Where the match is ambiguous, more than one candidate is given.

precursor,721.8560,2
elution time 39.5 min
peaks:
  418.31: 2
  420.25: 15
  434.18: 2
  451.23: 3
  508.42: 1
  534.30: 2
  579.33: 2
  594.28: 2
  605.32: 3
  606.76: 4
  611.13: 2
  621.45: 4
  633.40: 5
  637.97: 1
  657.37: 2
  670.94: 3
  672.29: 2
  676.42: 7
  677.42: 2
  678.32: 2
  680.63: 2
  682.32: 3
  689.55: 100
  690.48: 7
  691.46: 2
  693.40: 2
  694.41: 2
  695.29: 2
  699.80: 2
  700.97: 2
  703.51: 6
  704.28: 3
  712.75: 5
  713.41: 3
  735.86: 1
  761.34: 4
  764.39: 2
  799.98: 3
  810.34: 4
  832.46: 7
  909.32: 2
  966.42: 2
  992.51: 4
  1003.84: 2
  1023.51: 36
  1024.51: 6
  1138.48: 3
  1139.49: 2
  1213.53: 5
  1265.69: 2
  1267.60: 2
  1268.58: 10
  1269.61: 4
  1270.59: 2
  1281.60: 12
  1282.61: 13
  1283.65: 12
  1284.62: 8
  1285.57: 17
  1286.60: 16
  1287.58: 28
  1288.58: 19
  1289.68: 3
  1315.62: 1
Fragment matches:
y3: 451.23
y5: 682.32
y6: 810.34
y8: 966.42
y9: 1023.51
b1: 420.25
b3: 534.30
b4: 633.40
b5: 761.34
b6: 832.46
b7: 992.51
b9: 1268.58
a4: 605.32
y9 M+1: 1024.51
b9 M+1: 1269.61
Proposed peptides:
1) (tmtpro)-DGGVQAC(cam)FER [0.99]
PTMs: a TMTpro tag on the N-terminus and carbamidomethylation on C7
Chemical formula: C54[13C]7H96N16[15N]2O20S
Theoretical neutral mass: 1441.6945 Da
Precursor error: +2.1 ppm
From protein: Guanine nucleotide-binding protein G(t) subunit alpha-2 (GNAT2, P19087)
Position in protein: 133-142
Protein's organism: Homo sapiens
Residues whose order the peaks leave open: F8-E9

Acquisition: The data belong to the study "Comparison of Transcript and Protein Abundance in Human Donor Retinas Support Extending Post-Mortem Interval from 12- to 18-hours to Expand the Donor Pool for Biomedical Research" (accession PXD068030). This one is from Homo sapiens. Retina punches were lysed in SDS/TEAB by bead beating and sonication, then S-Trap trypsin digested and TMTpro 16-plex labelled. The mixture was split into 20 online high-pH fractions, then run on low-pH 140-min RP LC on an Orbitrap Eclipse with SPS-MS3. The sample: material: retina (macular punch inferior to fovea); mixed in multiplex: post-mortem interval 12 h and 18 h, 7 donors; fraction: high pH fraction 17% acetonitrile. The digesting enzyme was trypsin. MS instrument: Orbitrap Eclipse | fragmentation: CID. MS2 resolution: low (0.5 m/z tolerance).